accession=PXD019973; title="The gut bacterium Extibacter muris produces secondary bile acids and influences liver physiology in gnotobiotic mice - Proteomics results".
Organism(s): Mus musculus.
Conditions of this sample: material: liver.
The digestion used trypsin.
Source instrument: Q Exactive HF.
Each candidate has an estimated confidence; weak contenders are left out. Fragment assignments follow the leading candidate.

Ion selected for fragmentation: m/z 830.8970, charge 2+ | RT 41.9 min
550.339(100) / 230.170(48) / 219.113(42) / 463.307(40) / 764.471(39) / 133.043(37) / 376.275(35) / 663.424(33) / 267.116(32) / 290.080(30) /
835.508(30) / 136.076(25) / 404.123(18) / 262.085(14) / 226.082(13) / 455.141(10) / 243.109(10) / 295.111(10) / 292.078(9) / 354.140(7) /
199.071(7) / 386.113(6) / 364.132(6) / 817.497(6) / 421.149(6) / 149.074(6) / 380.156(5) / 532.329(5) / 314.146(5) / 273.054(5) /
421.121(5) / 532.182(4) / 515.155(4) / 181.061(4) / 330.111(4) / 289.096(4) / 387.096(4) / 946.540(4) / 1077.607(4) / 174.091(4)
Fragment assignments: y1 at 376.275; y2 at 463.307; y3 at 550.339; y4 at 663.424; y5 at 764.471; y6 at 835.508; y8 at 1077.607; b2 at 295.111; b3 at 455.141; y3-H2O at 532.329; y6-H2O at 817.497; y7-NH3 at 946.540; a2 at 267.116; int NQ at 243.109; int C[+57.0215]E-CO at 262.085; int C[+57.0215]E at 290.080; int MC[+57.0215] at 292.078; int NQA at 314.146; int C[+57.0215]EN-H2O at 386.113; int C[+57.0215]EN at 404.123; int MC[+57.0215]E at 421.121; int C[+57.0215]ENQ at 532.182; imm(C(cam)) at 133.043; imm(Y) at 136.076; cleaved tag at 230.170
Best hit: YMC[+57.0215]ENQATISSK[+229.1629], very strong, 99%
Molecular formula: C66[13C]4H114N17[15N]O24S2
Theoretical neutral mass: 1659.7799 Da
Error: -0.3 ppm
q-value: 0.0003
Source protein: Albumin (Alb, P07724)
Position in protein: 287-298
Species: Mus musculus
Stretches of unproven order: Y1-M2, N5-Q6